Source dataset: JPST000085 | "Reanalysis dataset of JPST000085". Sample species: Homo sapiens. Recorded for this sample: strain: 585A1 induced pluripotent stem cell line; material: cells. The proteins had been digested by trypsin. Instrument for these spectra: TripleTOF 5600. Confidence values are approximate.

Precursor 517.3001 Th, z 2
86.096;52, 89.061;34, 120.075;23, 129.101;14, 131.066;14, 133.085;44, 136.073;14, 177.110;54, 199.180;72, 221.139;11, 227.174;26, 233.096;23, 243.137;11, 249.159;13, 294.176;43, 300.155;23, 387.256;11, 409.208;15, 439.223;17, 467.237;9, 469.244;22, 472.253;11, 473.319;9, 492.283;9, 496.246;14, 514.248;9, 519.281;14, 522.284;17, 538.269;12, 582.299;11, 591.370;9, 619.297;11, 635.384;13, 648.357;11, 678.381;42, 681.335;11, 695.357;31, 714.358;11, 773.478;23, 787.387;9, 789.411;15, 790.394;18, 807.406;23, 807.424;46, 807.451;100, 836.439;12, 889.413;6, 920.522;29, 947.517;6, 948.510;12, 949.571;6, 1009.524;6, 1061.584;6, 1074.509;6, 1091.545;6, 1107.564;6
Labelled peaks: y2 +FK (294.18), y3 +D (409.21), y4 +L (522.28), y6 +GV (678.38), y7 +E (807.42), y8 +I (920.52), b2 +LI (227.17), y1-18 (129.10), y7-18 (789.41), y7-17 (790.39), a2 (199.18), int IEG (300.16), immonium L/I (86.10)
Candidate: LIEGVLDFK - 0.99
Modifications: none; Chemical formula: C49H80N10O14; Monoisotopic mass: 1032.5855 Da; Explained intensity: 37%; Cleavages seen: 6 of 8; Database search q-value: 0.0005; Taxon: Homo sapiens; Precursor neutral mass: 1032.586 Da; Stretches of unproven order: G4-V5, F8-K9